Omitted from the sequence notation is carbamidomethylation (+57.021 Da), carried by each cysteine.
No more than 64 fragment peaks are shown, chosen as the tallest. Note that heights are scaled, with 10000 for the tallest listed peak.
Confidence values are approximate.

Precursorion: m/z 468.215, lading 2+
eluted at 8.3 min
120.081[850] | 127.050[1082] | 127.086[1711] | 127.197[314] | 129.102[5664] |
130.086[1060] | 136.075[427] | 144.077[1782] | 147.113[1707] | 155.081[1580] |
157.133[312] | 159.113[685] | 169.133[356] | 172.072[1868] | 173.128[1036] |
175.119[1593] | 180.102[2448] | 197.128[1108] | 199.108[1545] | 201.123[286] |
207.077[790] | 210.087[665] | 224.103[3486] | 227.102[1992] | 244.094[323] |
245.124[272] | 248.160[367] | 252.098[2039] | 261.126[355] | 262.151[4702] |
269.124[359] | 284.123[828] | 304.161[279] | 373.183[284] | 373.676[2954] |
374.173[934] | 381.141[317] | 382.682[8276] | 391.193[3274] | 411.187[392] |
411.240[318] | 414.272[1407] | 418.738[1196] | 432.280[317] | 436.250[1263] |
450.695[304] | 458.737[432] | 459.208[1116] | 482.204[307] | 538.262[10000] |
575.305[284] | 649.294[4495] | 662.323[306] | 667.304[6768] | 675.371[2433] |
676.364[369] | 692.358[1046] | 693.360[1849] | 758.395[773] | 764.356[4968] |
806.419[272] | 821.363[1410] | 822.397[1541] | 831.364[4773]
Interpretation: NGPEFESR (0.99)
Modifications: none
Elemental formula: C39H58N12O15
Matched intensity: 60%
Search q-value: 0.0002
Order taken from the database: N1-G2
Fragment matches: 120.08 (immonium F), 127.09 (internal-GP-28), 144.08 (a2), 155.08 (internal-GP), 172.07 (b2), 175.12 (y1), 199.11 (internal-PE-28), 227.10 (internal-PE), 245.12 (y2-17), 252.10 (b3-17), 262.15 (y2), 269.12 (b3), 284.12 (internal-GPE), 373.18 (y3-18), 373.68 (y6-18^2), 374.17 (internal-PEF), 381.14 (b4-17), 382.68 (y6^2), 391.19 (y3), 459.21 (prec-18^2), 538.26 (y4), 649.29 (y5-18), 667.30 (y5), 764.36 (y6)

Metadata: The protease used was trypsin. How were the ions fragmented? By HCD.